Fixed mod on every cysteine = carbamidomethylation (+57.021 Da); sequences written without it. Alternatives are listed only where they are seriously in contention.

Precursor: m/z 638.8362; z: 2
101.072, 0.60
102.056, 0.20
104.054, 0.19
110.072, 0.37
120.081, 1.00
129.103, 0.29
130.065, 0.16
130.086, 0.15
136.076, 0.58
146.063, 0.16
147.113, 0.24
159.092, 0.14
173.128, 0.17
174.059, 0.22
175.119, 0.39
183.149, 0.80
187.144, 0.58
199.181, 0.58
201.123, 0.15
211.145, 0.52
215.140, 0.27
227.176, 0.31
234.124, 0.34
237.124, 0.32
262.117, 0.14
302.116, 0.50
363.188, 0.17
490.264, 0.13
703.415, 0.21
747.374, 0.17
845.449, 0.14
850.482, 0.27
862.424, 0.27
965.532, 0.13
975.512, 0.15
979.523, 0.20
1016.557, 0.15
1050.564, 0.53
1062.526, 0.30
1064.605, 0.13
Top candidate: TLSLDIECIGR - very high
Elemental formula: C53H93N15O19S
Calculated monoisotopic mass: 1275.6493 Da
Precursor mass error: +6.7 ppm
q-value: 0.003
Observed mass: 1275.658 Da
Peak identities:
102.056,immonium E
175.119,y1
187.144,a2
215.140,b2
747.374,y6
862.424,y7
975.512,y8
1062.526,y9

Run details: Digestion protease: trypsin. Fragmentation technique: HCD.